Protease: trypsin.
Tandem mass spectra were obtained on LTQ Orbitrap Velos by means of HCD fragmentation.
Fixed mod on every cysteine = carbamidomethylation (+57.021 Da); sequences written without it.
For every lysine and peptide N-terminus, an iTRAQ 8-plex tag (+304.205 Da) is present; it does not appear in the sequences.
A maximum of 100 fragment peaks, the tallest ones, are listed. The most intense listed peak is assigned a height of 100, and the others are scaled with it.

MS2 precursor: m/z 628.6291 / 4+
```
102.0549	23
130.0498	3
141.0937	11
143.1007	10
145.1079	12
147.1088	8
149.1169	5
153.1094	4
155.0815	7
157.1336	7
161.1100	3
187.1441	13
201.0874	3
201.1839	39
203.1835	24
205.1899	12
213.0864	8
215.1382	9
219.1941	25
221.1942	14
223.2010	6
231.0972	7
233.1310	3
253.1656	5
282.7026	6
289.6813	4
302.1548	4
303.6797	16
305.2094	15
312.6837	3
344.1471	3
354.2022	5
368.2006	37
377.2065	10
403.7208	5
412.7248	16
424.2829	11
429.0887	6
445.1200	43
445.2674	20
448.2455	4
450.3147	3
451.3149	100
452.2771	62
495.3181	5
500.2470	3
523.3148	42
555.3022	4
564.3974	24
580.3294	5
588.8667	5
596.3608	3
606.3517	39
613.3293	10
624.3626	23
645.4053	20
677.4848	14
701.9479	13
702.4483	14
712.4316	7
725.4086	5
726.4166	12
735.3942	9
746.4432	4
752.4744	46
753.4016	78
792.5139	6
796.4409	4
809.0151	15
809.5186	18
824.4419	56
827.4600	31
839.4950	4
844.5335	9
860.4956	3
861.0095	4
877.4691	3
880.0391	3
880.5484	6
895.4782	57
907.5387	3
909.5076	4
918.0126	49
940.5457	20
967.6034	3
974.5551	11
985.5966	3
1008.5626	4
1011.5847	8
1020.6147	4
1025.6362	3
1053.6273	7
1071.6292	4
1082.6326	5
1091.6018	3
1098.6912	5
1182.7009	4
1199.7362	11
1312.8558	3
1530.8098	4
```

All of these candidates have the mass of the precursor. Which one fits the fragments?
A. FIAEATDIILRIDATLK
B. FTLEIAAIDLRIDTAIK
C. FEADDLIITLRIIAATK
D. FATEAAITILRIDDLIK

D fits best.

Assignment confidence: 99%
Interpreted peaks: {"Imm-E": 102.0549, "int IT-CO": 187.1441, "int EA": 201.0874, "int TE-H2O": 213.0864, "int IT": 215.1382, "int TE": 231.0972, "y2++": 282.7026, "intact tag": 305.2094, "int IDD": 344.1471, "a1": 424.2829, "y5-H2O++": 445.2674, "y1": 451.3149, "b1": 452.2771, "a2": 495.3181, "int RIDD": 500.2470, "b2": 523.3148, "y2": 564.3974, "y7++": 588.8667, "a3": 596.3608, "b3-H2O": 606.3517, "b3": 624.3626, "y8++": 645.4053, "y3": 677.4848, "y9++": 701.9479, "y9++ isotope": 702.4483, "a4": 725.4086, "b4-H2O": 735.3942, "b11++": 746.4432, "y10++": 752.4744, "b4": 753.4016, "y4": 792.5139, "a5": 796.4409, "y11++": 809.0151, "y11++ isotope": 809.5186, "b5": 824.4419, "y12++": 844.5335, "b13++": 860.4956, "b13++ isotope": 861.0095, "b6-H2O": 877.4691, "y13++": 880.0391, "y13++ isotope": 880.5484, "b6": 895.4782, "y5": 907.5387, "b14-NH3++": 909.5076, "b14++": 918.0126, "b15++": 974.5551, "b7": 1008.5626, "y6": 1020.6147, "b8-H2O": 1091.6018}